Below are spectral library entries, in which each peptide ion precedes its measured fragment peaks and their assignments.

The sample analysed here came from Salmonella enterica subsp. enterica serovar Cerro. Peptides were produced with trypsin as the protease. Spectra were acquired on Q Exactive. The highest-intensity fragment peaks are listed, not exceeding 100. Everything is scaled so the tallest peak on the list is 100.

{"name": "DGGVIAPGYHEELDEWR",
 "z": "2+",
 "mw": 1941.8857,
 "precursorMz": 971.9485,
 "x": [136.08, 147.11, 169.10, 173.06, 173.13, 175.12, 185.13, 185.16, 201.12, 214.12, 215.14, 216.10, 229.12, 230.08, 243.11, 251.10, 256.09, 272.16, 277.12, 283.14, 284.12, 300.15, 301.15, 302.15, 304.13, 310.18, 318.14, 319.17, 320.16, 322.14, 323.17, 327.17, 327.20, 329.14, 341.18, 342.20, 355.16, 361.20, 379.21, 397.21, 400.18, 414.24, 427.21, 442.23, 455.20, 468.24, 472.23, 474.27, 482.26, 485.27, 486.23, 490.24, 504.25, 511.23, 512.23, 513.27, 557.25, 563.30, 605.26, 630.33, 644.35, 691.33, 707.32, 712.43, 715.82, 718.35, 745.42, 751.34, 807.87, 815.41, 840.90, 846.91, 847.40, 862.28, 941.39, 956.46, 967.45, 976.44, 1000.59, 1001.61, 1036.50, 1037.51, 1070.45, 1113.49, 1126.55, 1127.57, 1207.66, 1225.68, 1231.66, 1256.56, 1276.57, 1302.63, 1319.63, 1320.63, 1333.59, 1420.71, 1430.63, 1453.68, 1501.66, 1614.75],
 "relInt": [14, 3, 3, 5, 8, 14, 2, 2, 12, 7, 2, 5, 5, 39, 2, 2, 2, 3, 2, 2, 2, 3, 33, 5, 5, 2, 2, 2, 2, 2, 2, 3, 3, 56, 8, 3, 8, 25, 3, 2, 12, 2, 2, 8, 3, 2, 2, 3, 3, 3, 6, 25, 8, 2, 6, 6, 3, 2, 2, 3, 3, 2, 3, 5, 50, 7, 3, 17, 2, 2, 3, 2, 15, 2, 3, 3, 2, 15, 3, 3, 3, 5, 3, 15, 2, 2, 2, 7, 3, 3, 3, 3, 13, 32, 12, 3, 100, 3, 34, 10],
 "assignment": ["Imm-Y", "", "int AP", "b2", "", "y1", "int IA", "", "int LD-28", "int GGV", "", "", "int LD", "b3", "", "", "", "", "", "", "", "", "a4", "", "", "", "int PGY", "", "", "", "", "", "int GGVI", "b4", "", "", "", "y2", "", "", "", "", "", "b5", "int PGYH", "", "y3-18", "", "", "a6", "", "y3", "", "", "", "b6", "y8(2+)", "", "y4", "", "", "", "y11-17(2+)", "", "y11(2+)", "y5", "", "y12(2+)", "y13(2+)", "", "", "", "y6", "", "", "", "b10", "y7", "", "", "", "", "", "y8", "", "", "", "", "", "", "y9", "", "", "b13-18", "y10", "", "y11", "b14", "y12", "y13"]}
Posterior probability: 0.99

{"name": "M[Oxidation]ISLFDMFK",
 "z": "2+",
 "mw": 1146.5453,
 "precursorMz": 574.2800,
 "x": [84.04, 84.08, 86.10, 87.04, 101.06, 102.06, 103.04, 104.05, 109.10, 110.07, 120.05, 120.08, 124.11, 129.10, 130.03, 130.09, 131.07, 131.08, 133.09, 136.08, 141.10, 147.10, 147.11, 148.04, 149.02, 152.11, 155.12, 157.13, 159.08, 169.13, 171.08, 173.13, 175.12, 185.13, 188.11, 197.13, 199.18, 201.12, 215.14, 233.13, 239.14, 240.13, 243.13, 246.24, 247.07, 248.16, 251.12, 256.13, 258.14, 261.13, 261.16, 263.10, 276.17, 284.16, 294.18, 296.20, 319.20, 324.19, 330.15, 348.16, 348.19, 376.19, 394.14, 420.24, 425.22, 435.27, 445.21, 463.22, 473.27, 491.28, 505.75, 518.26, 540.24, 542.28, 565.27, 586.28, 594.26, 604.36, 687.32, 718.38, 762.42, 763.44, 790.37, 800.40, 887.43, 1010.49, 1011.50],
 "relInt": [8, 14, 59, 1, 1, 8, 1, 9, 2, 2, 1, 39, 9, 20, 9, 14, 1, 1, 1, 6, 9, 2, 25, 5, 2, 4, 1, 2, 2, 56, 1, 10, 2, 4, 2, 8, 1, 12, 2, 100, 1, 2, 1, 16, 4, 4, 4, 3, 4, 14, 3, 7, 2, 4, 26, 2, 4, 7, 4, 7, 1, 6, 5, 4, 17, 1, 2, 11, 1, 7, 8, 4, 14, 2, 2, 7, 2, 3, 13, 2, 3, 1, 2, 6, 23, 2, 2],
 "assignment": ["", "Imm-K-17", "Imm-L/I", "", "", "", "", "Imm-M", "", "", "a1", "Imm-F", "", "y1-18", "", "y1-17", "", "", "", "", "", "", "y1", "", "", "", "", "", "", "", "", "int IS-28", "", "", "", "b2-64", "", "int IS", "", "a2", "", "", "", "", "int DM", "", "", "", "", "b2", "int LF", "int FD", "y2-18", "b3-64", "y2", "", "", "", "b3-18", "b3", "int SLF", "int LFD", "int FDM", "", "y3", "", "", "int SLFD", "", "", "", "", "y4", "parent-64(2+)", "parent-18(2+)", "", "", "", "y5", "", "", "", "", "y6", "y7", "", ""]}
Posterior probability: 0.99

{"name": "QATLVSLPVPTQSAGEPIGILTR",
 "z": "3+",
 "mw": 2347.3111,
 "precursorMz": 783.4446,
 "x": [169.13, 171.11, 173.13, 175.12, 181.10, 183.11, 183.15, 185.13, 185.17, 187.07, 187.14, 197.13, 199.11, 199.18, 200.10, 201.12, 211.14, 213.16, 215.14, 216.10, 217.14, 228.13, 229.12, 229.15, 230.11, 242.15, 268.17, 276.17, 283.14, 284.12, 298.18, 299.17, 300.16, 301.15, 309.16, 311.17, 327.13, 327.17, 329.18, 358.21, 369.21, 385.25, 389.25, 396.19, 396.23, 397.21, 414.20, 424.26, 442.27, 465.25, 467.22, 483.25, 495.29, 496.28, 513.30, 555.35, 556.23, 559.36, 565.30, 578.33, 582.32, 596.34, 612.34, 671.31, 677.39, 678.39, 695.41, 710.33, 711.89, 713.41, 718.38, 720.39, 769.49, 774.92, 792.45, 888.49, 891.53, 892.52, 896.39, 898.53, 912.57, 915.50, 944.52, 955.56, 960.46, 1026.59, 1082.47, 1095.62, 1113.63, 1115.62, 1169.51, 1225.66, 1241.67, 1242.69, 1342.73, 1343.74, 1352.73, 1353.71, 1421.76, 1439.78],
 "relInt": [12, 15, 4, 21, 11, 4, 15, 7, 13, 4, 10, 11, 11, 7, 11, 10, 8, 10, 11, 8, 4, 10, 4, 11, 7, 13, 12, 4, 17, 4, 4, 4, 4, 7, 21, 15, 4, 21, 9, 7, 4, 15, 22, 9, 9, 8, 8, 12, 16, 8, 9, 4, 9, 8, 9, 4, 4, 25, 9, 13, 12, 9, 4, 9, 8, 4, 23, 9, 9, 9, 10, 17, 100, 4, 4, 15, 13, 7, 4, 10, 9, 11, 10, 68, 4, 31, 4, 4, 46, 10, 10, 4, 9, 9, 4, 8, 8, 9, 9, 21],
 "assignment": ["int PV-28", "int IG", "int SL-28", "y1", "int PT-18", "int SL-18", "int LP-28", "", "int LV-28", "int GE", "int TL-28", "int PV", "int PT", "", "b2", "int SL", "int LP", "int LV", "int TL", "int QS", "", "", "", "", "int TQ", "", "int PIG", "y2", "b3-18", "b3-17", "int SLP", "", "", "b3", "int PTQ-18", "", "", "int PTQ", "", "", "", "y7(2+)", "y3", "", "b4-18", "b4-17", "int PTQS", "", "", "", "", "", "b5-18", "b5-17", "b5", "", "", "y5", "", "", "b6-18", "", "y12-18(2+)", "", "", "", "b7-18", "", "y14-17(2+)", "b7", "", "y14(2+)", "y7", "", "b8-18", "", "b9-18", "b9-17", "", "y8", "", "", "", "y9", "", "y10", "", "y11-18", "y11", "", "", "", "y12", "", "y13", "", "", "", "y14-18", "y14"]}
Posterior probability: 0.99

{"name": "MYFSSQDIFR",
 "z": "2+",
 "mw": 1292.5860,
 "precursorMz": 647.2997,
 "x": [101.07, 102.06, 104.05, 110.07, 120.08, 121.07, 129.10, 130.09, 136.08, 143.08, 143.12, 146.06, 147.11, 148.07, 157.13, 158.09, 171.11, 173.13, 175.12, 185.13, 185.16, 187.14, 189.09, 191.08, 193.10, 199.18, 201.12, 207.11, 215.14, 217.08, 219.11, 222.09, 227.18, 228.13, 229.12, 235.11, 244.17, 267.12, 268.16, 283.14, 286.18, 295.11, 298.14, 305.16, 311.14, 322.19, 331.12, 343.21, 353.25, 381.25, 399.26, 411.23, 418.16, 423.24, 435.27, 440.26, 442.18, 533.27, 550.30, 553.35, 661.33, 668.37, 678.36, 679.36, 765.39, 782.41, 799.45, 817.39, 834.40, 835.39, 851.48, 852.42, 860.47, 895.50, 896.49, 963.47, 979.54, 981.47, 982.46, 999.49, 1008.58, 1109.62, 1162.55],
 "relInt": [8, 1, 30, 6, 32, 3, 5, 1, 30, 4, 1, 2, 3, 5, 4, 1, 1, 1, 20, 8, 1, 4, 1, 3, 1, 4, 1, 6, 6, 4, 1, 26, 4, 1, 2, 4, 1, 100, 9, 8, 9, 25, 1, 3, 2, 6, 3, 1, 2, 3, 2, 1, 3, 3, 14, 24, 4, 1, 6, 12, 1, 4, 4, 1, 18, 11, 4, 1, 3, 2, 3, 40, 1, 6, 3, 1, 1, 3, 3, 48, 2, 3, 7],
 "assignment": ["Imm-Q", "", "Imm-M", "", "Imm-F", "", "", "", "Imm-Y", "", "", "", "", "", "", "y1-17", "", "", "y1", "", "", "", "", "", "", "", "int DI-28", "int FS-28", "", "", "", "", "", "", "int DI", "int FS", "", "a2", "", "int YF-28", "", "b2", "", "y2-17", "int YF", "y2", "int SQD", "", "", "", "", "", "int SSQD", "", "y3", "", "b3", "y4-17", "y4", "", "y5-17", "", "y5", "", "y6", "", "", "", "y7-18", "y7-17", "", "y7", "", "", "", "", "", "y8-18", "y8-17", "y8", "", "", "y9"]}
Posterior probability: 0.99

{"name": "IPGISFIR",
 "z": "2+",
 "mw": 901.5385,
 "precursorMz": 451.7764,
 "x": [69.07, 70.07, 70.08, 72.08, 74.06, 84.04, 84.08, 86.10, 89.06, 98.06, 101.07, 102.06, 104.05, 110.07, 112.11, 120.08, 126.05, 127.09, 129.10, 130.09, 133.09, 143.12, 146.10, 147.11, 155.08, 156.08, 158.09, 159.09, 170.06, 173.13, 175.12, 183.11, 183.15, 187.11, 187.14, 197.13, 201.12, 211.14, 215.14, 217.14, 225.12, 229.12, 235.11, 240.17, 242.15, 259.18, 260.20, 261.16, 262.14, 263.10, 268.17, 271.18, 272.18, 288.20, 300.17, 340.15, 353.25, 360.15, 370.24, 371.23, 388.25, 395.23, 409.21, 428.23, 434.24, 435.27, 501.34, 522.30, 524.23, 616.34, 635.39],
 "relInt": [4, 100, 1, 69, 1, 4, 19, 98, 2, 2, 7, 6, 2, 3, 2, 12, 1, 6, 31, 7, 2, 5, 5, 10, 31, 1, 2, 7, 1, 1, 17, 1, 10, 3, 38, 2, 16, 5, 10, 6, 4, 9, 2, 2, 2, 5, 2, 1, 2, 1, 11, 1, 4, 2, 1, 2, 1, 1, 1, 3, 2, 64, 4, 3, 4, 5, 1, 25, 1, 4, 4],
 "assignment": ["", "Imm-P", "", "", "", "", "", "Imm-L/I", "", "", "", "", "", "", "", "Imm-F", "", "int PG-28", "", "", "", "", "", "", "int PG", "", "y1-17", "", "", "int IS-28", "y1", "int IS-18", "a2", "", "", "", "int IS", "b2", "", "", "", "", "int SF", "a3", "", "", "", "int FI", "", "", "b3", "y2-17", "", "y2", "", "", "", "", "", "", "", "y7(2+)", "", "", "", "y3", "", "y4", "", "", "y5"]}
Posterior probability: 0.99